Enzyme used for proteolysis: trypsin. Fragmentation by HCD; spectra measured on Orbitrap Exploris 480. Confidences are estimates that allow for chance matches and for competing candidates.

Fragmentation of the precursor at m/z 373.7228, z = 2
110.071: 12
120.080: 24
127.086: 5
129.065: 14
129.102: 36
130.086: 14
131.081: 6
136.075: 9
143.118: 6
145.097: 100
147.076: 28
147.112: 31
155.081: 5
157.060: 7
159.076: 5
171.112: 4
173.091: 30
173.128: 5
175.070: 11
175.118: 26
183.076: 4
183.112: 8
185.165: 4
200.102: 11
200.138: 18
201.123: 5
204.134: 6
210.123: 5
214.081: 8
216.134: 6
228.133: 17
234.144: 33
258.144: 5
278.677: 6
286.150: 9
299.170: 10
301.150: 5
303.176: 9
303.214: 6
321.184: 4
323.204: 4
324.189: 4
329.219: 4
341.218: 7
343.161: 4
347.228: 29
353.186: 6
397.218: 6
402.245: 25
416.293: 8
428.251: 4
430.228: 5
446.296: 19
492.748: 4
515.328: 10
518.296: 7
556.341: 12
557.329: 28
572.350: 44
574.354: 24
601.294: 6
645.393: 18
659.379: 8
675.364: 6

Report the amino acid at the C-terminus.
That is lysine (K).

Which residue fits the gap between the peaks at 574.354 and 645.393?
The gap comes to 71.039. The residue that fits is alanine (A), residue mass 71.037.

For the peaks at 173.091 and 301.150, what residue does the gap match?
It works out to 128.059, which fits glutamine (Q) (residue mass 128.059).

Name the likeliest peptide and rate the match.
TAQVLSK
How sure: almost certain, 99%
Other possibilities: none close

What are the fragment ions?
145.097: a2+ | 129.102: y1-H2O+ | 234.144: y2+ | 147.112: y1+ | 173.091: b2+ | 347.228: y3+ | 557.329: y5-NH3+ | 574.354: y5+ | 446.296: y4+ | 645.393: y6+ | 200.138: int QV-CO | 228.133: int QV | 130.086: y1-NH3+ | 556.341: y5-H2O+ | 200.102: int AQ | 299.170: int AQV | 183.112: int LS-H2O | 341.218: int QVL | 278.677: y5-H2O++ | 216.134: y2-H2O+ | 301.150: b3+ | 201.123: int LS | 173.128: int LS-CO | 155.081: b2-H2O+ | 329.219: y3-H2O+ | 428.251: int QVLS